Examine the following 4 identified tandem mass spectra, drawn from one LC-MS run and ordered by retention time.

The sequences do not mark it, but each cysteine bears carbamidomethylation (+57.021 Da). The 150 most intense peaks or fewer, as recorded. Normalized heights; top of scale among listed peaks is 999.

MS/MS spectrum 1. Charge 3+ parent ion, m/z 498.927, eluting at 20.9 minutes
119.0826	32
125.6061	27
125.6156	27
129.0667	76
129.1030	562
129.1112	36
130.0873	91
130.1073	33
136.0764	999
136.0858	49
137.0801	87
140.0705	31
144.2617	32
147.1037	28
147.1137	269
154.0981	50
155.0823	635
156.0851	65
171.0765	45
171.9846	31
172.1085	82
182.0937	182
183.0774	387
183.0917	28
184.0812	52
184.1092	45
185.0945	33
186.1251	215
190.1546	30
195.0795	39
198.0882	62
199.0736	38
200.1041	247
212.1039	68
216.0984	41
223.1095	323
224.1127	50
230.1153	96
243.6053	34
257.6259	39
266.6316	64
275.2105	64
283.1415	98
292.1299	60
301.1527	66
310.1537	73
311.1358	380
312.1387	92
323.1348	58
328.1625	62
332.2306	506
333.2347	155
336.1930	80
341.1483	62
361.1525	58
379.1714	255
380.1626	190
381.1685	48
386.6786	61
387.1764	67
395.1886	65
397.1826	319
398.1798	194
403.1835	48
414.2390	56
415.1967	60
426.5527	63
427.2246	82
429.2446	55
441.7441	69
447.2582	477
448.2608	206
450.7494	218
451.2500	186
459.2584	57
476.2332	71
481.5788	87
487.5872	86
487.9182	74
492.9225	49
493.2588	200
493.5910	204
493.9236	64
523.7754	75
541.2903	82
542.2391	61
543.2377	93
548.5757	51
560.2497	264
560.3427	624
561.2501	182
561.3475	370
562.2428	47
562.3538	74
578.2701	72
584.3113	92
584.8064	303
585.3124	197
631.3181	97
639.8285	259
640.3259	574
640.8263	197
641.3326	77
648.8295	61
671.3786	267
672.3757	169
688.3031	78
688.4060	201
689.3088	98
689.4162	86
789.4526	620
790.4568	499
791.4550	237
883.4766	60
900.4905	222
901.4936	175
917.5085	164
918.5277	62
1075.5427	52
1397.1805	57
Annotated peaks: 147.1137 [y1]; 275.2105 [y2]; 332.2306 [y3]; 447.2582 [y4]; 560.3427 [y5]; 688.4060 [y6]; 789.4526 [y7]; 917.5085 [y8]; 459.2584 [y8++]; 584.3113 [y10++]; 200.1041 [b2]; 328.1625 [b3]; 415.1967 [b4]; 129.1030 [y1-H2O]; 130.0873 [y1-NH3]; 429.2446 [y4-H2O]; 671.3786 [y6-NH3]; 336.1930 [y6-NH3++]; 900.4905 [y8-NH3]; 450.7494 [y8-NH3++]; 639.8285 [y11-NH3++]; 182.0937 [b2-H2O]; 183.0774 [b2-NH3]; 310.1537 [b3-H2O]; 311.1358 [b3-NH3]; 397.1826 [b4-H2O]; 560.2497 [b5-H2O]; 688.3031 [b6-H2O]; 172.1085 [a2]; 492.9225 [precursor-H2O+++]; 186.1251 [int GK]; 198.0882 [int QS-H2O]; 212.1039 [int QT-H2O]; 216.0984 [int QS]; 230.1153 [int QT]; 292.1299 [int YQ]; 301.1527 [int N[Deamidated]GK]; 414.2390 [int LN[Deamidated]GK]; 136.0764 [imm(Y)]; 130.1073 [y1-H2O isotope]; 137.0801 [imm(Y) isotope]; 184.0812 [b2-NH3 isotope]; 312.1387 [b3-NH3 isotope]; 333.2347 [y3 isotope]; 448.2608 [y4 isotope]; 451.2500 [y8-NH3++ isotope]; 561.2501 [b5-H2O isotope]; 561.3475 [y5 isotope]; 562.3538 [y5 2nd isotope]; 672.3757 [y6-NH3 isotope]; 790.4568 [y7 isotope]; 791.4550 [y7 2nd isotope]; 901.4936 [y8-NH3 isotope]
Top hit: QAQSYQTQLN[Deamidated]GKK
Certainty: 99%
Chemical formula: C63H103N19O23
Theoretical neutral mass: 1493.7474 Da
Organism: Homo sapiens

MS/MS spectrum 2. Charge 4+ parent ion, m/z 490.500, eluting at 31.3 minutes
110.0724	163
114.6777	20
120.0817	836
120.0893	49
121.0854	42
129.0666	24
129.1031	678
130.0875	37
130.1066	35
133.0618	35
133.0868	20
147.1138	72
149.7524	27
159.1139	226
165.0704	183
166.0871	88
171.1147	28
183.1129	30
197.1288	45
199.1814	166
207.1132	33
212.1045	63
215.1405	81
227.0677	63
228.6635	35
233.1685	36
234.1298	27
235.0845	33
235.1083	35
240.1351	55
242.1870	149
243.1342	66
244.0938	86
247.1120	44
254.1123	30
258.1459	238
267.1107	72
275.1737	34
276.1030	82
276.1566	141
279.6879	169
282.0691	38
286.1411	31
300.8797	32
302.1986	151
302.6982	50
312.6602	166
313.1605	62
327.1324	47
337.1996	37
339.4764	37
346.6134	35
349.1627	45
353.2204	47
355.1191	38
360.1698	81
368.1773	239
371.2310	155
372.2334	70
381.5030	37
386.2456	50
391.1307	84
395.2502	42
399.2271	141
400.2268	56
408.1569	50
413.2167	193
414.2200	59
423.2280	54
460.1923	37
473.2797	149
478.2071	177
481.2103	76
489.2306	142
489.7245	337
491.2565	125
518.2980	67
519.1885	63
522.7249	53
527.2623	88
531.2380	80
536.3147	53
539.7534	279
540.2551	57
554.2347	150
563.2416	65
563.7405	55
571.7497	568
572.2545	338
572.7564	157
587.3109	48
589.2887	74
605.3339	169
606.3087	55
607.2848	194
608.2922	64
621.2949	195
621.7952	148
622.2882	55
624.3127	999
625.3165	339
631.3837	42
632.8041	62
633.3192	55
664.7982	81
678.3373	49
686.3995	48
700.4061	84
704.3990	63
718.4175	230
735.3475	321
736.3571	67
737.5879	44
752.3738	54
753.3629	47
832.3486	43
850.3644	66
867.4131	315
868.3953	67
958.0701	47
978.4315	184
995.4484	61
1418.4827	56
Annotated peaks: 147.1138 [y1]; 276.1566 [y2]; 413.2167 [y3]; 207.1132 [y3++]; 527.2623 [y4]; 624.3127 [y5]; 312.6602 [y5++]; 752.3738 [y6]; 995.4484 [y8]; 571.7497 [y9++]; 381.5030 [y9+++]; 664.7982 [y11++]; 242.1870 [b2]; 371.2310 [b3]; 631.3837 [b5]; 718.4175 [b6]; 129.1031 [y1-H2O]; 130.0875 [y1-NH3]; 258.1459 [y2-H2O]; 606.3087 [y5-H2O]; 607.2848 [y5-NH3]; 735.3475 [y6-NH3]; 368.1773 [y6-NH3++]; 850.3644 [y7-NH3]; 978.4315 [y8-NH3]; 539.7534 [y9-CH4SO++]; 563.2416 [y9-NH3++]; 632.8041 [y11-CH4SO++]; 353.2204 [b3-H2O]; 700.4061 [b6-H2O]; 212.1045 [int PN]; 215.1405 [int EL-CO]; 235.1083 [int FS]; 243.1342 [int EL]; 244.0938 [int QD]; 247.1120 [int VM[Oxidation]]; 267.1107 [int HE]; 276.1030 [int M[Oxidation]Q]; 349.1627 [int PNH]; 391.1307 [int M[Oxidation]QD]; 478.2071 [int PNHE]; 481.2103 [int FSVM[Oxidation]]; 518.2980 [int KELF]; 519.1885 [int M[Oxidation]QDQ]; 110.0724 [imm(H)]; 120.0817 [imm(F)]; 121.0854 [imm(F) isotope]; 130.1066 [y1-H2O isotope]; 313.1605 [y5++ isotope]; 372.2334 [b3 isotope]; 414.2200 [y3 isotope]; 540.2551 [y9-CH4SO++ isotope]; 563.7405 [y9-NH3++ isotope]; 572.2545 [y9++ isotope]; 572.7564 [y9++ 2nd isotope]; 608.2922 [y5-NH3 isotope]; 625.3165 [y5 isotope]; 736.3571 [y6-NH3 isotope]
Top hit: IKELFSVM[Oxidation]QDQPNHEK
Certainty: 99%
Chemical formula: C85H135N23O28S
Theoretical neutral mass: 1957.9568 Da
Organism: Homo sapiens

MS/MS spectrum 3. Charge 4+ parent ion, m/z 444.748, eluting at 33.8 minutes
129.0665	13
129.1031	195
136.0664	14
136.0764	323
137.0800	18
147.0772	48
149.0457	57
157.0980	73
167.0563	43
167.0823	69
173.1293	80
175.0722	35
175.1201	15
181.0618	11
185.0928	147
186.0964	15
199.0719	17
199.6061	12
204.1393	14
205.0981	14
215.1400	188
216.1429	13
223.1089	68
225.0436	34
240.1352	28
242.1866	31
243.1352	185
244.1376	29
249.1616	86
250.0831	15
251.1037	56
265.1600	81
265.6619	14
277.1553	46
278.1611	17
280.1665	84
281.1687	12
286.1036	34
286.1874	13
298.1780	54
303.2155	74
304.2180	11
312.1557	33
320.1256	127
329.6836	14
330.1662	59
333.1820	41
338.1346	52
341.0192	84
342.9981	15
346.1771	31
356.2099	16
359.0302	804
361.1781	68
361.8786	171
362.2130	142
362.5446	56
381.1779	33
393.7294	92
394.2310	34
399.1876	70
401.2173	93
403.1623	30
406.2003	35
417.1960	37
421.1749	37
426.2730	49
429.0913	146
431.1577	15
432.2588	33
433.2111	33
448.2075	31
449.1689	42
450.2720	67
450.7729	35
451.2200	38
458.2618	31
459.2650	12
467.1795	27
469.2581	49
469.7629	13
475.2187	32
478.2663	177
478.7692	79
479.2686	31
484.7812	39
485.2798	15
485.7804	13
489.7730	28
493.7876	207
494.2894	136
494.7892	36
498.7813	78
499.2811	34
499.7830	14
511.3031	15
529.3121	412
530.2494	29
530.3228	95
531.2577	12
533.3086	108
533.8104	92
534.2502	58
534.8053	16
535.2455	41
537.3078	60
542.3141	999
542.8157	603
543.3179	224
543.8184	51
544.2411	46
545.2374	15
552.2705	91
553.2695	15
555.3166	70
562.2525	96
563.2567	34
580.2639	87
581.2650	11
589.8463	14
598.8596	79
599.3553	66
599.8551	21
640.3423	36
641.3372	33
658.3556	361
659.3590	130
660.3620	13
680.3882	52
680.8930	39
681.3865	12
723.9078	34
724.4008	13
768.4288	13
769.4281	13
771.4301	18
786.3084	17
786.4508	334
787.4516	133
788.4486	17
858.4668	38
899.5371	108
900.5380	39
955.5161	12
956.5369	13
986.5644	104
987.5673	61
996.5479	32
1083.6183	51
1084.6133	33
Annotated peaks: 303.2155 [y2]; 432.2588 [y3]; 529.3121 [y4]; 265.1600 [y4++]; 658.3556 [y5]; 329.6836 [y5++]; 786.4508 [y6]; 393.7294 [y6++]; 899.5371 [y7]; 450.2720 [y7++]; 986.5644 [y8]; 493.7876 [y8++]; 1083.6183 [y9]; 542.3141 [y9++]; 361.8786 [y9+++]; 598.8596 [y10++]; 680.3882 [y11++]; 723.9078 [y12++]; 243.1352 [b2]; 330.1662 [b3]; 417.1960 [b4]; 580.2639 [b5]; 129.1031 [y1-H2O]; 286.1874 [y2-NH3]; 511.3031 [y4-H2O]; 640.3423 [y5-H2O]; 484.7812 [y8-H2O++]; 533.3086 [y9-H2O++]; 589.8463 [y10-H2O++]; 312.1557 [b3-H2O]; 399.1876 [b4-H2O]; 562.2525 [b5-H2O]; 215.1400 [a2]; 552.2705 [a5]; 147.0772 [int SS-CO]; 157.0980 [int PS-CO]; 167.0823 [int PS-H2O]; 175.0722 [int SS]; 185.0928 [int PS]; 223.1089 [int SY-CO]; 242.1866 [int IK]; 249.1616 [int YL-CO]; 251.1037 [int SY]; 277.1553 [int YL]; 280.1665 [int LPS-H2O]; 298.1780 [int LPS]; 320.1256 [int SSY-H2O]; 338.1346 [int SSY]; 426.2730 [int PSIK]; 451.2200 [int SSYL]; 458.2618 [int SIKE]; 467.1795 [int ESSY]; 555.3166 [int PSIKE]; 136.0764 [imm(Y)]; 137.0800 [imm(Y) isotope]; 186.0964 [int PS isotope]; 216.1429 [a2 isotope]; 244.1376 [b2 isotope]; 265.6619 [y4++ isotope]; 278.1611 [int YL isotope]; 281.1687 [int LPS-H2O isotope]; 304.2180 [y2 isotope]; 362.2130 [y9+++ isotope]; 362.5446 [y9+++ 2nd isotope]; 394.2310 [y6++ isotope]; 450.7729 [y7++ isotope]; 459.2650 [int SIKE isotope]; 485.2798 [y8-H2O++ isotope]; 485.7804 [y8-H2O++ 2nd isotope]; 494.2894 [y8++ isotope]; 494.7892 [y8++ 2nd isotope]; 533.8104 [y9-H2O++ isotope]; 542.8157 [y9++ isotope]; 543.3179 [y9++ 2nd isotope]; 543.8184 [y9++ 3rd isotope]; 553.2695 [a5 isotope]; 563.2567 [b5-H2O isotope]; 581.2650 [b5 isotope]; 659.3590 [y5 isotope]; 660.3620 [y5 2nd isotope]; 680.8930 [y11++ isotope]; 787.4516 [y6 isotope]; 788.4486 [y6 2nd isotope]; 900.5380 [y7 isotope]; 987.5673 [y8 isotope]; 1084.6133 [y9 isotope]
Top hit: LESSYLPSIKEPERK
Certainty: 99%
Chemical formula: C79H130N20O26
Theoretical neutral mass: 1774.9465 Da
Organism: Homo sapiens

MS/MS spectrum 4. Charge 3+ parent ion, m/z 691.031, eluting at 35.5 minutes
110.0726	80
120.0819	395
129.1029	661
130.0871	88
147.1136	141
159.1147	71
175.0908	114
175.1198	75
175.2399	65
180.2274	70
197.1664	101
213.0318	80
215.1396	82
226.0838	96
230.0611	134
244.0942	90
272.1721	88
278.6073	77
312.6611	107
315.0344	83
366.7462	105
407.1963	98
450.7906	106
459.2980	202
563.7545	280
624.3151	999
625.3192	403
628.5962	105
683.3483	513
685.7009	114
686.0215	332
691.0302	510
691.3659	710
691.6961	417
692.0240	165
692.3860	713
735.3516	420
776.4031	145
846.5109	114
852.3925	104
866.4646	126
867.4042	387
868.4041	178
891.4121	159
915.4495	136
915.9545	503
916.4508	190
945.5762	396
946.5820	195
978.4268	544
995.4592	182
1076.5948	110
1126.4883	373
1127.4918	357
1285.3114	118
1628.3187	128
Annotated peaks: 147.1136 [y1]; 624.3151 [y5]; 312.6611 [y5++]; 867.4042 [y7]; 995.4592 [y8]; 1126.4883 [y9]; 563.7545 [y9++]; 915.4495 [y15++]; 846.5109 [b7]; 945.5762 [b8]; 129.1029 [y1-H2O]; 130.0871 [y1-NH3]; 735.3516 [y6-NH3]; 978.4268 [y8-NH3]; 691.0302 [precursor+++]; 244.0942 [int QD]; 110.0726 [imm(H)]; 120.0819 [imm(F)]; 625.3192 [y5 isotope]; 691.3659 [precursor+++ isotope]; 691.6961 [precursor+++ 2nd isotope]; 868.4041 [y7 isotope]; 946.5820 [b8 isotope]; 1127.4918 [y9 isotope]
Top hit: KIKELFSVMQDQPNHEK
Certainty: 90%
Chemical formula: C91H147N25O28S
Theoretical neutral mass: 2070.0568 Da
Organism: Homo sapiens

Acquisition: The sample was taken from Homo sapiens. The sample was digested using trypsin. These are HCD spectra.